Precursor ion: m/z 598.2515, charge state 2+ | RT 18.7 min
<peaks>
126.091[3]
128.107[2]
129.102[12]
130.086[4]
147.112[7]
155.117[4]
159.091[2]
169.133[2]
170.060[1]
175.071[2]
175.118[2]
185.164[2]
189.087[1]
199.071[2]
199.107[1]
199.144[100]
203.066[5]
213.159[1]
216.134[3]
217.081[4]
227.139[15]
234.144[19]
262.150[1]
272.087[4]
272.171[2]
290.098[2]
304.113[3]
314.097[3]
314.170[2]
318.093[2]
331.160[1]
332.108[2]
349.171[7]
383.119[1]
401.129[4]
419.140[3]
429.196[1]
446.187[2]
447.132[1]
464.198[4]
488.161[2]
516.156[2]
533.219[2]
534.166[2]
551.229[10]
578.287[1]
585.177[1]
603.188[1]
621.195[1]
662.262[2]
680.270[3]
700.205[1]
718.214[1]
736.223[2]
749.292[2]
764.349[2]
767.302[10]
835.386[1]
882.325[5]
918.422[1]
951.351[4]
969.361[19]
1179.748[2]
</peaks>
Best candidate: (+26)-SLSDSESDDSK
ID confidence: 80%
Interpreted peaks: 129.102 is y1-H2O; 130.086 is y1-NH3; 147.112 is y1; 175.071 is internal SD-CO; 189.087 is internal SE-CO; 199.071 is internal SE-H2O; 199.144 is a2; 203.066 is internal SD; 216.134 is y2-H2O; 217.081 is internal SE; 227.139 is b2; 234.144 is y2; 272.087 is internal SDS-H2O; 290.098 is internal SDS; 304.113 is internal SES; 314.097 is internal DSE-H2O; 314.170 is b3; 318.093 is internal SDD; 331.160 is y3-H2O; 332.108 is internal DSE; 349.171 is y3; 419.140 is internal SDSE; 429.196 is b4; 446.187 is y4-H2O; 447.132 is internal ESDD; 464.198 is y4; 533.219 is y5-H2O; 551.229 is y5; 662.262 is y6-H2O; 680.270 is y6; 749.292 is y7-H2O; 767.302 is y7; 882.325 is y8; 951.351 is y9-H2O; 969.361 is y9

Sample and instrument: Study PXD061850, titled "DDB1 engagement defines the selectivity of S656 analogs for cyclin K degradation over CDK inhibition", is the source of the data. Sample species: Homo sapiens. Experimental condition: strain: OCI-AML5; material: cells. The digestion used trypsin. MS2 spectra: HCD, acquired on Q Exactive HF.